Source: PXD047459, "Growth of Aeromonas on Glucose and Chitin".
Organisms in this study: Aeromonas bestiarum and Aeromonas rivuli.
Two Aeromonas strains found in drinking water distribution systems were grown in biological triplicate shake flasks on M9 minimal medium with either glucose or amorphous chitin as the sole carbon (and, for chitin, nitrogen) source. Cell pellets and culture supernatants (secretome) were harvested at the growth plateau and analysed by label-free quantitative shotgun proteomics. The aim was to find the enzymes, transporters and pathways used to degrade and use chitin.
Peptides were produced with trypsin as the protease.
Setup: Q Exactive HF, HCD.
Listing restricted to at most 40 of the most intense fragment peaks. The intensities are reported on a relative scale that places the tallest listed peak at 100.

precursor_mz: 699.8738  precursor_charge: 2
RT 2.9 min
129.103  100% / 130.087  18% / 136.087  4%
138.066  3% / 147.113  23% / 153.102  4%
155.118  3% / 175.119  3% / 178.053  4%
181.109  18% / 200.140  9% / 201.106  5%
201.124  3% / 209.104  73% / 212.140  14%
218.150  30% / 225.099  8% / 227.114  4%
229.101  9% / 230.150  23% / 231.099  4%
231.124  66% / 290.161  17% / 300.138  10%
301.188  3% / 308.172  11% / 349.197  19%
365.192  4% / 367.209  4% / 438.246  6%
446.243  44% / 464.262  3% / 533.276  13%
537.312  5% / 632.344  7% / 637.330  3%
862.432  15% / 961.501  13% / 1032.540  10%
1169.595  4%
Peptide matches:
1. TKHAVTEVSPMAK, probability 99%
Modifications: none | Monoisotopic mass: 1397.7337 Da | Mass error: -0.5 ppm | Cleavages seen: 9 of 12 | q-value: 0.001
Assignments:
129.103,y1-18
209.104,int(HA)
446.243,y4
218.150,y2
147.113,y1
230.150,b2
130.087,y1-17
181.109,int(HA-28)
862.432,y8
212.140,b2-18
533.276,y5
961.501,y9
308.172,int(HAV)
300.138,int(PMA)
1032.540,y10
229.101,int(PM)
200.140,y2-18
632.344,y6
438.246,b4
201.106,int(PM-28)
537.312,b5
1169.595,y11
367.209,b3
231.099,int(TE)
201.124,y2-17